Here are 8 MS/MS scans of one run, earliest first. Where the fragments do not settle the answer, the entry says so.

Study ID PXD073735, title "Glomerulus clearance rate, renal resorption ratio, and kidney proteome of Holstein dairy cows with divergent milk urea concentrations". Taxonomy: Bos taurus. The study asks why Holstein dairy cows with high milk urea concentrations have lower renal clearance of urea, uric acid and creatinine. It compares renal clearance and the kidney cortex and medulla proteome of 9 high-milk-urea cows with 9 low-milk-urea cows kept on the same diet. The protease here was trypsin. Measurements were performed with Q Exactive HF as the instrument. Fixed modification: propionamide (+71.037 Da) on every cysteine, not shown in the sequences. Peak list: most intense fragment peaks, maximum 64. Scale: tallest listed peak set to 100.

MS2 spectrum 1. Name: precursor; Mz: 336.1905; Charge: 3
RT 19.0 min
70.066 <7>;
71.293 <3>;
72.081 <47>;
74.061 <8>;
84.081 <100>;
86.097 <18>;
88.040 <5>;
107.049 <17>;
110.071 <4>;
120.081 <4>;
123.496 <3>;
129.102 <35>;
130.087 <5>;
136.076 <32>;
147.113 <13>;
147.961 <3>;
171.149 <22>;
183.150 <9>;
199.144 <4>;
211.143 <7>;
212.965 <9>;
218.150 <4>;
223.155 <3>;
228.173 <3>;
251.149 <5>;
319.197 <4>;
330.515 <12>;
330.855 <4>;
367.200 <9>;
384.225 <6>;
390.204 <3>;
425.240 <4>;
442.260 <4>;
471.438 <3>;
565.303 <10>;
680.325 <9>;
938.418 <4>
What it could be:
1. KVVDYT[-18.0106]TAK (fairly confident, 85%)
2. KVVDYTT[-18.0106]AK (doubtful, 5%)
Same sequence; the site is what is uncertain.
Molecular formula: C46H75N11O14
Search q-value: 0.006
Fragment annotation, taking the likeliest candidate: 72.08 immonium V; 74.06 y1²⁺; 84.08 immonium K-NH3; 88.04 immonium D; 129.10 y1-H2O; 130.09 y1-NH3; 136.08 immonium Y; 147.11 y1; 211.14 b2-NH3; 218.15 y2; 228.17 b2; 319.20 y3; 330.52 p-NH3³⁺; 384.23 y4-H2O; 390.20 y7²⁺; 425.24 b4-NH3; 442.26 b4; 565.30 y5; 680.33 y6

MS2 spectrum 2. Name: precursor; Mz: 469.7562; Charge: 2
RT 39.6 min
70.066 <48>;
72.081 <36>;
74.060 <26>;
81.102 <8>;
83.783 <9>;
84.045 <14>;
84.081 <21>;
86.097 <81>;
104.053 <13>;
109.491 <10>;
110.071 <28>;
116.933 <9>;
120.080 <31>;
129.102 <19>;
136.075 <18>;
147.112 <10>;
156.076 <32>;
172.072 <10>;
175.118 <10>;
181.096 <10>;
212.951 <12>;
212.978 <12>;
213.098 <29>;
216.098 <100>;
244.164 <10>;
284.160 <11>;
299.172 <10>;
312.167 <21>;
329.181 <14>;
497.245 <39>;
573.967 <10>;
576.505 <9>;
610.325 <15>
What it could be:
1. TNILGQVGH (confident, 99%)
Molecular formula: C40H67N13O13
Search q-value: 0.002
Fragment annotation: 72.08 immonium V; 74.06 a1; 84.05 immonium Q-NH3; 86.10 immonium L/I; 110.07 immonium H; 156.08 y1; 213.10 y2; 216.10 b2; 299.17 internal-LGQ; 312.17 y3; 329.18 b3; 497.25 y5; 610.33 y6

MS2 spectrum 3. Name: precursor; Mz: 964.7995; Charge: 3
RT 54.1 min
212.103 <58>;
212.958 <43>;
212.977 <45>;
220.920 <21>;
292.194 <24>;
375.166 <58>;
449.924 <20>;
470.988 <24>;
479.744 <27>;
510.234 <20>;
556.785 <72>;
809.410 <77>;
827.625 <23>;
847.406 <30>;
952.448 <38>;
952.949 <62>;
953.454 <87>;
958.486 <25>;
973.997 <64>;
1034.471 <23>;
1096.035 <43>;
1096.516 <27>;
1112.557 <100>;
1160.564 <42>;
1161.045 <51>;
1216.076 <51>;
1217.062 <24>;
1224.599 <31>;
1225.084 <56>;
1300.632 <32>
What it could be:
1. LGSWQEDEPRPGAAPSTPGPGGLEGDVSK as its M+1 isotope (fairly confident, 90%)
Molecular formula: C124H191N35O45
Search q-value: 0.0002
Fragment annotation: 212.10 internal-GPG; 479.74 y10²⁺; 556.79 y12²⁺; 958.49 y10; 974.00 y21²⁺; 1096.04 y23²⁺; 1112.56 y12; 1160.56 y24²⁺; 1216.08 y25-NH3²⁺; 1224.60 y25²⁺; 1300.63 y14

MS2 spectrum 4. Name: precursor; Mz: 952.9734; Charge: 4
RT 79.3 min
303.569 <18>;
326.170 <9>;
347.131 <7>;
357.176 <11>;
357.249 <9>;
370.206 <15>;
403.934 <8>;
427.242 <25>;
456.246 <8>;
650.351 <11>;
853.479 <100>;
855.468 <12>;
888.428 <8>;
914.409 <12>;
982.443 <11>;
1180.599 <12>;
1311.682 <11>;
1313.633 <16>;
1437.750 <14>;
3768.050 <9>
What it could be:
1. ENLVGAEEASLEAPEVSSTEASPVVTEDIPDAPAVVGK as its M+2 isotope (tentative, 60%)
Fragment annotation: 326.17 internal-PEV; 357.18 b3; 370.21 y8-NH3²⁺; 427.24 y9²⁺; 456.25 b4; 853.48 y9; 982.44 b10-H2O; 1311.68 y13; 1313.63 b13

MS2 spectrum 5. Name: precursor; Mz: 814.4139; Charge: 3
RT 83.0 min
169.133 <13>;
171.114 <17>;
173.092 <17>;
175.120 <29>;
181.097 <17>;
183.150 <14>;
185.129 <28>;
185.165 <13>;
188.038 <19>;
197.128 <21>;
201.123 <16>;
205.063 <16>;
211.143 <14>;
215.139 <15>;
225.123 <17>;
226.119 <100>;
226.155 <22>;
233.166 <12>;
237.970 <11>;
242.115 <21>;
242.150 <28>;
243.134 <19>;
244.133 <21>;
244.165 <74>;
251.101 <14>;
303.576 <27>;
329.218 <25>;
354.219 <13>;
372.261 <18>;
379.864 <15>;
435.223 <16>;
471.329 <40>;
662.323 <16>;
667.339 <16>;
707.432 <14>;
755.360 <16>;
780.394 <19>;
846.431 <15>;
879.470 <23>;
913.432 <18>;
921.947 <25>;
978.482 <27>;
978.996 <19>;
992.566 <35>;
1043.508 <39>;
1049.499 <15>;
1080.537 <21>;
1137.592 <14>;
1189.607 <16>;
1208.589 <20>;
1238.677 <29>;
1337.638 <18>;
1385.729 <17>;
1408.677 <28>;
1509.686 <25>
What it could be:
1. ATAIELGYLTAEQFDEW[+31.9898]VKPK (fairly confident, 85%)
Molecular formula: C112H169N25O36
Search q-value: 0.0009
Fragment annotation: 173.09 b2; 226.12 b3-H2O; 226.16 y2-H2O; 244.17 y2; 372.26 y3; 435.22 internal-GYLT; 471.33 y4; 755.36 y12²⁺; 913.43 y15-NH3²⁺; 921.95 y15²⁺; 978.48 y16²⁺; 1080.54 y8; 1208.59 y9; 1337.64 y10; 1408.68 y11

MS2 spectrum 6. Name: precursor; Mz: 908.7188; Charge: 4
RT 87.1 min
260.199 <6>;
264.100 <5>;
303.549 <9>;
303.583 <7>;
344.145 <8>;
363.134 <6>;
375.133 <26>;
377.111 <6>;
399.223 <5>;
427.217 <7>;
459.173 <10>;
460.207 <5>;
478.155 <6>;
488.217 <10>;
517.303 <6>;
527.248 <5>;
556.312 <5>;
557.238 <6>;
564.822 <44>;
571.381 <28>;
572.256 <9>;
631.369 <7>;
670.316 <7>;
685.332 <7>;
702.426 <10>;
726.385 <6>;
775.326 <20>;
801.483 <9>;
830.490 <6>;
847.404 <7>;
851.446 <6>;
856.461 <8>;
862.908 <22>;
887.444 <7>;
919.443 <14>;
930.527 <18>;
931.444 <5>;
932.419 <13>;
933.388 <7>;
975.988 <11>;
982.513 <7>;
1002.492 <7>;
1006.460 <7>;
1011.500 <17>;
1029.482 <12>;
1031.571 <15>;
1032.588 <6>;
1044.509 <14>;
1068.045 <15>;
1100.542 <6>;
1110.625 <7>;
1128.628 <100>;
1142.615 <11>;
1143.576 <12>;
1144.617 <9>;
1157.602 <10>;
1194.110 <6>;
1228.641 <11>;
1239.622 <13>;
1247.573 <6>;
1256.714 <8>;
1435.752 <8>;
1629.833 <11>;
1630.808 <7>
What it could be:
1. MDQLSLEDMLAILRPSLTNM[+15.9949]DVPTEVMPTIIK as its M+1 isotope (leaning, 75%)
2. MDQLSLEDM[+15.9949]LAILRPSLTNMDVPTEVMPTIIK as its M+1 isotope (doubtful, 5%)
3. MDQLSLEDMLAILRPSLTN[+0.9840]M[+15.9949]DVPTEVMPTIIK (doubtful, 5%)
Fragment annotation, taking the likeliest candidate: 260.20 y2; 363.13 internal-TNM[+15.9949]; 375.13 b3; 377.11 internal-NM[+15.9949]D; 399.22 internal-PSLT; 427.22 internal-VPTE; 488.22 b4; 556.31 y10-NH3²⁺; 557.24 b5-H2O; 564.82 y10²⁺; 571.38 y5; 670.32 b6-H2O; 702.43 y6; 801.48 y7; 930.53 y8; 932.42 b8; 1031.57 y9; 1110.63 y10-H2O; 1128.63 y10; 1247.57 b11; 1629.83 b14

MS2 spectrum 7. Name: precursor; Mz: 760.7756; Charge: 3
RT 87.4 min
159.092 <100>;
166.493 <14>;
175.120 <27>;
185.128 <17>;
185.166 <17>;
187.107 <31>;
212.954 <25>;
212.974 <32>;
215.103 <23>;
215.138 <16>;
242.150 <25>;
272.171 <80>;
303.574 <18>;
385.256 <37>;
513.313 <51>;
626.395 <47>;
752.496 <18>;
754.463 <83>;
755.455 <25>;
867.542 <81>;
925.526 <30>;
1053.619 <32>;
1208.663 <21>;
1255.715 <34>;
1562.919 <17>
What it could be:
1. DVIEKLNLVTTWLQLQIPR as its M+1 isotope (confident, 99%)
Molecular formula: C105H175N27O29
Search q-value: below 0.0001
Fragment annotation: 159.09 immonium W; 175.12 y1; 187.11 a2; 215.10 b2; 242.15 internal-LQ; 272.17 y2; 385.26 y3; 513.31 y4; 626.40 y5; 754.46 y6; 867.54 y7; 925.53 b8; 1053.62 y8; 1255.72 y10

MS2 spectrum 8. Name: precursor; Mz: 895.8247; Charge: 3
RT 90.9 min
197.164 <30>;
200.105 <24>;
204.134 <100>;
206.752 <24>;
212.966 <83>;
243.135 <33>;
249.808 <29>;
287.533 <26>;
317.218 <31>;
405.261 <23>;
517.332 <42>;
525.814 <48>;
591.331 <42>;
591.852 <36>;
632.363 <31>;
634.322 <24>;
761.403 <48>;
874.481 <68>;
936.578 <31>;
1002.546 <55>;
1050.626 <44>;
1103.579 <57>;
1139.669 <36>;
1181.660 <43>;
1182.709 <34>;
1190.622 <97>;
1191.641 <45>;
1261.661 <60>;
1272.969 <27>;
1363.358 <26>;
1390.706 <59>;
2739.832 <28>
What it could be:
1. KLPLTALAQNMLEASTQLEDSLLGK as its M+1 isotope (confident, 99%)
Molecular formula: C117H202N30O39S
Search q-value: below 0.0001
Fragment annotation: 204.13 y2; 243.14 internal-LE; 317.22 y3; 517.33 y5; 525.81 b10²⁺; 591.33 b11²⁺; 632.36 y6; 761.40 y7; 874.48 y8; 936.58 b9; 1002.55 y9; 1050.63 b10; 1103.58 y10; 1181.66 b11; 1190.62 y11; 1261.66 y12; 1390.71 y13